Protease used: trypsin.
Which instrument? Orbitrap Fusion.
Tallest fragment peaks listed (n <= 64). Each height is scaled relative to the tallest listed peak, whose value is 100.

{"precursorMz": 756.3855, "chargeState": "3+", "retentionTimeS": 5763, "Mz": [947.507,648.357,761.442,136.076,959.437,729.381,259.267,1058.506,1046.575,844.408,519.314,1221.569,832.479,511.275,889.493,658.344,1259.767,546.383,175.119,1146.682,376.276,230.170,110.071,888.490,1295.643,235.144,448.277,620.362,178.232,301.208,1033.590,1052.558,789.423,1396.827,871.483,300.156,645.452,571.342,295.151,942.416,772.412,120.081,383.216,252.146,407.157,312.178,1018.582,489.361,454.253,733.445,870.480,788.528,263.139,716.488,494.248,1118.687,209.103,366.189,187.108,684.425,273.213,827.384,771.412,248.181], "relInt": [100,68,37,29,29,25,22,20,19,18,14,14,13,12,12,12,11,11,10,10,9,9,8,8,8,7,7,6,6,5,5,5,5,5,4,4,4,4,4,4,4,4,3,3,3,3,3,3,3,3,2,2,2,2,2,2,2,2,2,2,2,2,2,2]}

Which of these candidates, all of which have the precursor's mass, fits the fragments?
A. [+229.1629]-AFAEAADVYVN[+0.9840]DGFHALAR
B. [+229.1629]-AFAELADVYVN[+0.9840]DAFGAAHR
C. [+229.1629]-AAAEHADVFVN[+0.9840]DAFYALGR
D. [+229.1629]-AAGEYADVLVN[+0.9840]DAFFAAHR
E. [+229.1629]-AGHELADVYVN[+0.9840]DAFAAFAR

Which one? B, [+229.1629]-AFAELADVYVN[+0.9840]DAFGAAHR.

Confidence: 99%
Fragment ions: {"175.119": "y1+", "312.178": "y2+", "383.216": "y3+", "454.253": "y4+", "511.275": "y5+", "658.344": "y6+", "729.381": "y7+", "844.408": "y8+", "959.437": "y9+", "1058.506": "y10+", "1221.569": "y11+", "301.208": "b1+", "448.277": "b2+", "519.314": "b3+", "648.357": "b4+", "761.442": "b5+", "832.479": "b6+", "947.507": "b7+", "1046.575": "b8+", "295.151": "y2-NH3+", "366.189": "y3-NH3+", "494.248": "y5-NH3+", "827.384": "y8-NH3+", "942.416": "y9-NH3+", "273.213": "a1+", "620.362": "a4+", "733.445": "a5+", "1018.582": "a8+", "209.103": "int AH", "235.144": "int VY-CO", "263.139": "int VY", "300.156": "int LAD", "110.071": "immonium H", "120.081": "immonium F", "136.076": "immonium Y", "230.170": "intact tag"}